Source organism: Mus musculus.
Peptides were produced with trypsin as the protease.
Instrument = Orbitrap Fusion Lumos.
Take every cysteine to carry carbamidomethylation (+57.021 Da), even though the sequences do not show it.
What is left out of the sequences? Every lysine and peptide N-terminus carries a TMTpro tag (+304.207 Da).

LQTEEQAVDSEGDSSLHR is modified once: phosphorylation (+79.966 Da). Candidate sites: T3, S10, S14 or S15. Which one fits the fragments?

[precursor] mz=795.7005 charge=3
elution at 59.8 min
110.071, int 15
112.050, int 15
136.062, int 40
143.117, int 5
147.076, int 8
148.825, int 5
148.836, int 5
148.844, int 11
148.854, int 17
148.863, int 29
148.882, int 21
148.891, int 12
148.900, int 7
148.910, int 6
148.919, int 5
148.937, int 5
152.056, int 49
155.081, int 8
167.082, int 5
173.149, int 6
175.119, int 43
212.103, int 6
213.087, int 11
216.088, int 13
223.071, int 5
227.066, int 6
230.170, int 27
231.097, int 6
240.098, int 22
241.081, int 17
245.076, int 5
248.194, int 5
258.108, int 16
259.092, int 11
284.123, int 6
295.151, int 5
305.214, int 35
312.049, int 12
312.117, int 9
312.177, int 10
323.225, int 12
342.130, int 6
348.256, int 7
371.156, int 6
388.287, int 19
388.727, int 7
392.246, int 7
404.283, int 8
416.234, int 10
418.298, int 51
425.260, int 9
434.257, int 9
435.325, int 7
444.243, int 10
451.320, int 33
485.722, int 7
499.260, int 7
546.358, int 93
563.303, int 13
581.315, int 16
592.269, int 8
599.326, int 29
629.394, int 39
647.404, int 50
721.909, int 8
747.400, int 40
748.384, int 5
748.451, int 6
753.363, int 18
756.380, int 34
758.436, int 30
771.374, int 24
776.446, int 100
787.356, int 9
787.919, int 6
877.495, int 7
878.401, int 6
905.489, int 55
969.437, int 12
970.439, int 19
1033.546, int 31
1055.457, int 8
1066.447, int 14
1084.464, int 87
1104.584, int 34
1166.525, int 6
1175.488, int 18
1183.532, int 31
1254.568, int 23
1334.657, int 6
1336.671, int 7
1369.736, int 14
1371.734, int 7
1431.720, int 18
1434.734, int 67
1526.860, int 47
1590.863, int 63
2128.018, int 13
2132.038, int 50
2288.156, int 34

The modification sits at S10, so the peptide is LQTEEQAVDS(+79.97)EGDSSLHR. A modification at S10 accounts for y5 at 599.326 and y7 at 771.374, whereas one at S14 does not. It is S10, and not S15, that fits y5 at 599.326 and y7 at 771.374. Checked against b3 at 647.404, b4 at 776.446 and b5 at 905.489: S10 fits, no fit for T3.

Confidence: good
Fragment assignments: 110.071 [imm H]; 175.119 [y1]; 213.087 [int. TE-H2O]; 231.097 [int. TE]; 240.098 [int. EQ-H2O]; 241.081 [int. EE-H2O]; 258.108 [int. EQ]; 259.092 [int. EE]; 295.151 [y2-NH3]; 305.214 [whole tag]; 312.177 [y2]; 418.298 [b1]; 425.260 [y3]; 546.358 [b2]; 581.315 [y5-H2O]; 592.269 [y11-H3PO4²⁺]; 599.326 [y5]; 629.394 [b3-H2O]; 647.404 [b3]; 748.451 [a4]; 753.363 [y7-H2O]; 758.436 [b4-H2O]; 771.374 [y7]; 776.446 [b4]; 877.495 [a5]; 905.489 [b5]; 969.437 [y9-H3PO4]; 1033.546 [b6]; 1084.464 [y10-H3PO4]; 1104.584 [b7]; 1183.532 [y11-H3PO4]; 1254.568 [y12-H3PO4]